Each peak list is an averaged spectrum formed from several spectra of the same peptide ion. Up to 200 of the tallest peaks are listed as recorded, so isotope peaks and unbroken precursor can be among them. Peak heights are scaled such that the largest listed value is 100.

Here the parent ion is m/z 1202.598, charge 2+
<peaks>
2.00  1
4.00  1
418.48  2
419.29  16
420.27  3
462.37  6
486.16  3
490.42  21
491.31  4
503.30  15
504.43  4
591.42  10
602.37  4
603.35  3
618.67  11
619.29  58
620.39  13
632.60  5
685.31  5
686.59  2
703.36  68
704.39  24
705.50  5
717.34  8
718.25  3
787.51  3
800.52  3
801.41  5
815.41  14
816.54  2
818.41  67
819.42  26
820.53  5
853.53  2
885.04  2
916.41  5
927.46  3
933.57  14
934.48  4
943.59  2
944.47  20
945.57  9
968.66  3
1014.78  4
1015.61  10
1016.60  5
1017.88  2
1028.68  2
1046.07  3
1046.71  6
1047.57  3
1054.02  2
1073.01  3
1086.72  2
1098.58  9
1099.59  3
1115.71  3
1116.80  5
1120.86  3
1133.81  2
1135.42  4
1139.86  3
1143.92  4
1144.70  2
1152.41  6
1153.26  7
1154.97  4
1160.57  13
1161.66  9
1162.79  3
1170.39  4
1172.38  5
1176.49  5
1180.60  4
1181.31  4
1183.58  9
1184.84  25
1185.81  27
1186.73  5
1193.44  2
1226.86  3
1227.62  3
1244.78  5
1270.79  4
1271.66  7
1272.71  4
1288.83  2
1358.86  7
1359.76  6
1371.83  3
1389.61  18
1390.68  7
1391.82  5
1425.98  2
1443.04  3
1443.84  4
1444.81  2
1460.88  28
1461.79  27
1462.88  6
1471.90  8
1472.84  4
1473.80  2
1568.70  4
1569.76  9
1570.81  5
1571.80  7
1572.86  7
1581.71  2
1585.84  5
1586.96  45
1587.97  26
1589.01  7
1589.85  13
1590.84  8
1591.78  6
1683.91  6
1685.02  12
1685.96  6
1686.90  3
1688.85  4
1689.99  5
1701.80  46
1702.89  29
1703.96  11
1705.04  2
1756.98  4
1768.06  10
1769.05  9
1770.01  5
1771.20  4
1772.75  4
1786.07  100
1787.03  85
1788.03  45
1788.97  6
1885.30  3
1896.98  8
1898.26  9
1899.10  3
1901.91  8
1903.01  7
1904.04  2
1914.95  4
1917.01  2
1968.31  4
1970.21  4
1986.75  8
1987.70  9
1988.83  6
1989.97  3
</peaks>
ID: [+304.2054]-NAEPVEATQNLDDAEQISR
Reliability: high
Other possibilities: none
Modified residues: an iTRAQ 8-plex tag on the N-terminus
Backbone bonds with an ion: 12 of 18
Order not shown by the fragments: T8-Q9, N10-L11, A14-E15, Q16-R19
Matched peaks:
y16 1786.07
y16 M+1 1787.03
y6 703.36
y7 818.41
b3 619.29
b13 1701.80
b12 1586.96
b13 M+1 1702.89
y13 1460.88
y13 M+1 1461.79
y7 M+1 819.42
b12 M+1 1587.97
y6 M+1 704.39
b2 490.42
b6 944.47
y12 1389.61
b1 419.29
y4 503.30
y8 933.57
b5 815.41
y10 1160.57
b3 M+1 620.39
y14 1589.85
b7 1015.61
a3 591.42
b8-H2O 1098.58
y10 M+1 1161.66
b6 M+1 945.57
b12-NH3 1569.76
y14 M+1 1590.84
b15 1901.91
b11 1471.90
y17-H2O 1896.98
y12 M+1 1390.68
y14-H2O M+1 1572.86
y11-NH3 1271.66
b15 M+1 1903.01
y14-H2O 1571.80
a2 462.37
b13-H2O 1683.91
y6-H2O 685.31
b12-NH3 M+1 1570.81
y15 M+1 1689.99
y7-NH3 801.41
b7 M+1 1016.60
b9 1244.78
y15 1688.85
y11-NH3 M+1 1272.71
y8 M+1 934.48
b3-NH3 602.37
b2 M+1 491.31
b11 M+1 1472.84
y17 1914.95
y4 M+1 504.43
b12-H2O 1568.70
b1 M+1 420.27
b6-NH3 927.46
a5 787.51
b5 M+1 816.54

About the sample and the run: The material is from Arabidopsis thaliana. Fragmentation mode: CID. MS2 resolution: low (0.5 m/z tolerance).